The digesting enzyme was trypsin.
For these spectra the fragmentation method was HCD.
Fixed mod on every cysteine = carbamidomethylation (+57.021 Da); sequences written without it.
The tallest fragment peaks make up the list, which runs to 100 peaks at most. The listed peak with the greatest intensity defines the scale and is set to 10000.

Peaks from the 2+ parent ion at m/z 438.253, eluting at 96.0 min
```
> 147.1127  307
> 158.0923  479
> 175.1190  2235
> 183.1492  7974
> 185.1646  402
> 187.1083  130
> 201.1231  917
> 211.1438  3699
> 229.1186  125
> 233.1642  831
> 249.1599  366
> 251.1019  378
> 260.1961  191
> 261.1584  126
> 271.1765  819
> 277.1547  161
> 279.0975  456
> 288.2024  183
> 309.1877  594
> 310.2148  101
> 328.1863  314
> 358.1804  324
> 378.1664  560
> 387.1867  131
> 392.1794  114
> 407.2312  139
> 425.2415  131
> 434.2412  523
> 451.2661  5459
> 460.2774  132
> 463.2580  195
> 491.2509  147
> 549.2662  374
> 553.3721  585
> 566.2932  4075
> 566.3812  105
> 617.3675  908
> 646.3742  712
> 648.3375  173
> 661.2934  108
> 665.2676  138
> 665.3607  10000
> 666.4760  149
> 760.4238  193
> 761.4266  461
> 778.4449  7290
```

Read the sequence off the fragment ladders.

The uncharged mass of the precursor at m/z 438.253 (2+) is 874.491 Da.

Here is the y series, read from the C-terminus and starting from water plus a proton (19.018):
y1 175.1190: +156.1012 = R
y2 288.2024: +113.0834 = L/I
y3 451.2661: +163.0637 = Y
y4 566.2932: +115.0271 = D
y5 665.3607: +99.0675 = V
y6 778.4449: +113.0842 = L/I
MH+ exceeds the last y ion by 97.05, corresponding to P

For the b series, read from the N-terminus and start from a proton (1.007):
b2 211.1438: +210.1365 = a gap consistent with L/I + P
b3 310.2148: +99.0710 = V
b4 425.2415: +115.0267 = D
Going from the last b ion to the whole peptide (MH+ minus water): 432.25 = an unassigned stretch

Matched peptide: PLVDYLR. Calculated mass: 874.491 Da. Telling L from I takes more than these masses.

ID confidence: almost certain
Peak assignments: 175.1190 = y1 | 288.2024 = y2 | 451.2661 = y3 | 566.2932 = y4 | 665.3607 = y5 | 778.4449 = y6 | 211.1438 = b2 | 310.2148 = b3 | 425.2415 = b4 | 158.0923 = y1-NH3 | 271.1765 = y2-NH3 | 434.2412 = y3-NH3 | 549.2662 = y4-NH3 | 648.3375 = y5-NH3 | 407.2312 = b4-H2O | 183.1492 = a2 | 249.1599 = internal-YL-CO | 251.1019 = internal-DY-CO | 277.1547 = internal-YL | 279.0975 = internal-DY | 328.1863 = internal-LVD | 378.1664 = internal-VDY | 392.1794 = internal-DYL | 491.2509 = internal-LVDY